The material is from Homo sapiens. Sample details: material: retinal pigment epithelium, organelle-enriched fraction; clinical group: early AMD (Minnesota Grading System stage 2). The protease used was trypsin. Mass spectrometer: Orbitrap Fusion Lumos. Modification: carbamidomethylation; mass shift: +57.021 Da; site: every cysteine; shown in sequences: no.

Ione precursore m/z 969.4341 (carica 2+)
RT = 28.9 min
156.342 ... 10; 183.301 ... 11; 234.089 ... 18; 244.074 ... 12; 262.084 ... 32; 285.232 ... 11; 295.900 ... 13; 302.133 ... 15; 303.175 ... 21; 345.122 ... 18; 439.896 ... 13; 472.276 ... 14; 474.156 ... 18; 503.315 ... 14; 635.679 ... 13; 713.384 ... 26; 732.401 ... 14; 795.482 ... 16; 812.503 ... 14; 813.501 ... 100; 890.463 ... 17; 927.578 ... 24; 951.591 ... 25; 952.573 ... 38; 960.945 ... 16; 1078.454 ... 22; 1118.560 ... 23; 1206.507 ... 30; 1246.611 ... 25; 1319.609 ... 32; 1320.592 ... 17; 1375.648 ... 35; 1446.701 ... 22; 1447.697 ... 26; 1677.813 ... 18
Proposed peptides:
  CTTEAEQDIEEEKVEK (90%)
Chemical formula: C78H128N20O35S | Calculated monoisotopic mass: 1936.8572 Da | Share of listed intensity explained: 36% | Bond coverage: 7 of 15 | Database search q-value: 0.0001 | Residues the ladder does not order: C1-T2, T3-E4, D8-I9, K13-K16
Ions assigned: 503.315 [y4] | 890.463 [y7] | 1118.560 [y9] | 1246.611 [y10] | 1375.648 [y11] | 1446.701 [y12] | 262.084 [b2] | 244.074 [b2-H2O] | 345.122 [b3-H2O] | 474.156 [b4-H2O] | 234.089 [a2] | 302.133 [int(TEA)] | 1447.697 [y12 iso1]